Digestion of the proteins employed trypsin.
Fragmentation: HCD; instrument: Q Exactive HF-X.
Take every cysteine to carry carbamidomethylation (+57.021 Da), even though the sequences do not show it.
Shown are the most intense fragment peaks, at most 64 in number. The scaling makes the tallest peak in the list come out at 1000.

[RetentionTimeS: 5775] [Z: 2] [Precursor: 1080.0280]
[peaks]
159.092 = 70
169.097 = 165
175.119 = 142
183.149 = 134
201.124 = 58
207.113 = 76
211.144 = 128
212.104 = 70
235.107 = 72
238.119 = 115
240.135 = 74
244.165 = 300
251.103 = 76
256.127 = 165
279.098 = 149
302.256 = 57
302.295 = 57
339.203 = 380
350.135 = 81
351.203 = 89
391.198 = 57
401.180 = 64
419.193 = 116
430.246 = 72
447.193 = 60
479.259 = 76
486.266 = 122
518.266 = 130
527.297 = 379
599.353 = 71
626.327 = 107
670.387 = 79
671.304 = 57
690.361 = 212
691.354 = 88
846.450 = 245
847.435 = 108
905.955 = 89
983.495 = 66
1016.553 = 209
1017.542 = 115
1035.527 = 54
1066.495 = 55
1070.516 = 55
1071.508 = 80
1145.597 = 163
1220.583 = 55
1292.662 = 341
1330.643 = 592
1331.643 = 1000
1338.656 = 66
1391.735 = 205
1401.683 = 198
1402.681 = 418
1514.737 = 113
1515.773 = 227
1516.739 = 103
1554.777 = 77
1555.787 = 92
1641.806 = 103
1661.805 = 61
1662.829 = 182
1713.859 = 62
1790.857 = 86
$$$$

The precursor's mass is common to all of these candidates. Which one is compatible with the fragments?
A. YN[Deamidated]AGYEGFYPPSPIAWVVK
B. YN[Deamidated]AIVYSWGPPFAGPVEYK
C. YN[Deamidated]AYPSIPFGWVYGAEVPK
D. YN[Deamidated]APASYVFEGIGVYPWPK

Answer: D, YN[Deamidated]APASYVFEGIGVYPWPK. The b and y ion matches total 2 for A, 2 for B, 3 for C and 12 for D.

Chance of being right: 0.98
Annotated peaks: imm W at 159.092, internal PAS-18 at 238.119, internal APA at 240.135, y2 at 244.165, a2 at 251.103, internal PAS at 256.127, b2 at 279.098, b3 at 350.135, a4 at 419.193, y3 at 430.246, b4 at 447.193, y4 at 527.297, y5 at 690.361, y7 at 846.450, y9 at 1016.553, prec-17(2+) at 1071.508, y10 at 1145.597, y11 at 1292.662, y12 at 1391.735